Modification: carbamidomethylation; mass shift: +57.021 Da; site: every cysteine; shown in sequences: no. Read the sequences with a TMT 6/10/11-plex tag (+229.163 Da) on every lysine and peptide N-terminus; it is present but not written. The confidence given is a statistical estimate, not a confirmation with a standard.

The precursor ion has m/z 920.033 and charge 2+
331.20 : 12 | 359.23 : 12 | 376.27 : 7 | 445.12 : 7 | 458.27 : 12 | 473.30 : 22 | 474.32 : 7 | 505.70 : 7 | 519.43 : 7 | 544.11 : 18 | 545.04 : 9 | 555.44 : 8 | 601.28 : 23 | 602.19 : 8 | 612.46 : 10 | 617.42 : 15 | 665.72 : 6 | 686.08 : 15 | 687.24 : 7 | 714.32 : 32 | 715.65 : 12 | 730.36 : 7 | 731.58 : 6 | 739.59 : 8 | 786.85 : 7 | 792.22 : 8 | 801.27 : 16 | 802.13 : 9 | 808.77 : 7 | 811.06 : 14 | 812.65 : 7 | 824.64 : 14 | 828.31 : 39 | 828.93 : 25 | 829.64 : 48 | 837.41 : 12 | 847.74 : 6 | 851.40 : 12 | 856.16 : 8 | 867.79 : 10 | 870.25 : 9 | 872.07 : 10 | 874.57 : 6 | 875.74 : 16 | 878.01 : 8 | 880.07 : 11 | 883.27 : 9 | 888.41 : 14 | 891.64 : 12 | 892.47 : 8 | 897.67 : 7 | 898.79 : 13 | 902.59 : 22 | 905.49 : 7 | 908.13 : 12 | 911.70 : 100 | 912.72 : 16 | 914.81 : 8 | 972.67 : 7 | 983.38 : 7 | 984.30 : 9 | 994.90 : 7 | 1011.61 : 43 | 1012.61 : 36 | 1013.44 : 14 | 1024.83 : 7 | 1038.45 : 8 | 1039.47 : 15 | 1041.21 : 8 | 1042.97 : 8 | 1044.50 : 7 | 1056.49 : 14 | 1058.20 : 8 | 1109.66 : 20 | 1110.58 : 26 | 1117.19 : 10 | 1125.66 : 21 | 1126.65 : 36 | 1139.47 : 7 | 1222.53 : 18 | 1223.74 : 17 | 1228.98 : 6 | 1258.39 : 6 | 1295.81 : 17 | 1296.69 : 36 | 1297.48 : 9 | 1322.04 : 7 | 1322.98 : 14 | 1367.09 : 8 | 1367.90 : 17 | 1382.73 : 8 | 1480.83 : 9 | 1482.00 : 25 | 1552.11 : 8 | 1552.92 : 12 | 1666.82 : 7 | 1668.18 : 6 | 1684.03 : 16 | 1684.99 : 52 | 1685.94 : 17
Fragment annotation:
617.42	y_5
730.36	y_6 +I
801.27	y_7 +A
1011.61	y_9 +PI
1125.66	y_10 +N
1295.81	y_12 +GL
1480.83	y_14 +NA
359.23	b_1 +E
473.30	b_2 +N
544.11	b_3 +A
601.28	b_4 +G
714.32	b_5 +L
828.31	b_6 +N
1038.45	b_8 +PI
1109.66	b_9 +A
1222.53	b_10 +I
331.20	a_1
445.12	a_2
474.32	b_2 13C
602.19	b_4 13C
802.13	y_7 13C
Best hit: ENAGLNPIAIVTELR, probability 0.99
Modified residues: only the fixed ones; Chemical formula: C78[13C]4H140N21[15N]O25; Monoisotopic mass: 1838.0465 Da; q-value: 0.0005; Protein: T-complex protein 1 subunit delta (PAPYR_8727, A0ABQ8UA52); Protein positions: 446-460; Specificity: one end was not made by the enzyme

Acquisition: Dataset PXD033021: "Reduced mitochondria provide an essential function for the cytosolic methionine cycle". The material is from Paratrimastix pyriformis. Digestion of the proteins employed trypsin. Instrument used: Orbitrap Fusion. Fragmentation used: CID. Fragments were measured at unit resolution, so match them within 0.5 m/z.